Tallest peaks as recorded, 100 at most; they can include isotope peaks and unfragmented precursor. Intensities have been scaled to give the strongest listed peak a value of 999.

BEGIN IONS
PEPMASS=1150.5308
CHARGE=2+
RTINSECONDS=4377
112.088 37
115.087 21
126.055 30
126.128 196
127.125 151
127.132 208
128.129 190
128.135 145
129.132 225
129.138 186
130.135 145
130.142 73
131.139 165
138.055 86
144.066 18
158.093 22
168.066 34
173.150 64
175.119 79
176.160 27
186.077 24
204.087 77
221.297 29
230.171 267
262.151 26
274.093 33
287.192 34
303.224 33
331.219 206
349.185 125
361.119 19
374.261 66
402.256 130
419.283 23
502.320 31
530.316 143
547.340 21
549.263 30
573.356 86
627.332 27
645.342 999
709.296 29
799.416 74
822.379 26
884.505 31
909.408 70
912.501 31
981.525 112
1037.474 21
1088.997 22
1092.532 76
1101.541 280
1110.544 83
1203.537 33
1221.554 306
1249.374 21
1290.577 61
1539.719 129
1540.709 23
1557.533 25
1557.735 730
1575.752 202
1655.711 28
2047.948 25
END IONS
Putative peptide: (tmt)-TAQDPGIS(ph)PSQSLC(cam)AESSR (confident)
Mods: a TMT 6/10/11-plex tag on the N-terminus, phosphorylation on S8 and carbamidomethylation on C14
Elemental formula: C87[13C]4H152N26[15N]O38PS
Theoretical neutral mass: 2299.0354 Da
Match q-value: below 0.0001
Measured neutral mass: 2299.047 Da
Residues the ladder does not order: P5-G6, P9-S10, A15-E16
Peak identities: 112.088 is R-NH3 immonium | 126.128 is reporter | 127.125 is reporter | 127.132 is reporter | 128.129 is reporter | 128.135 is reporter | 129.132 is reporter | 129.138 is reporter | 130.135 is reporter | 130.142 is reporter | 131.139 is reporter | 158.093 is y1-NH3 | 175.119 is y1 | 230.171 is intact tag | 262.151 is y2 | 303.224 is a1 | 331.219 is b1 | 349.185 is y3 | 361.119 is internal-C(cam)AE | 374.261 is a2 | 402.256 is b2 | 502.320 is a3 | 530.316 is b3 | 549.263 is y5 | 627.332 is b4-H2O | 645.342 is b4 | 709.296 is y6 | 799.416 is b6 | 822.379 is y7 | 884.505 is a7 | 909.408 is y8 | 912.501 is b7 | 981.525 is b8-H3PO4 | 1037.474 is y9 | 1101.541 is precursor-H3PO4^2+ | 1203.537 is y11-H2O | 1221.554 is y11 | 1290.577 is y12-H3PO4 | 1557.735 is y15-H3PO4 | 1655.711 is y15

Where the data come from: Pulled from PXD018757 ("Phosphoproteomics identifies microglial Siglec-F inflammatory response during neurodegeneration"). The sample was obtained from Mus musculus. The sample: method: TMT labelled, phosphopeptide enrichment, LC-MS/MS. Cleaved with trypsin. Ion dissociation was performed by HCD.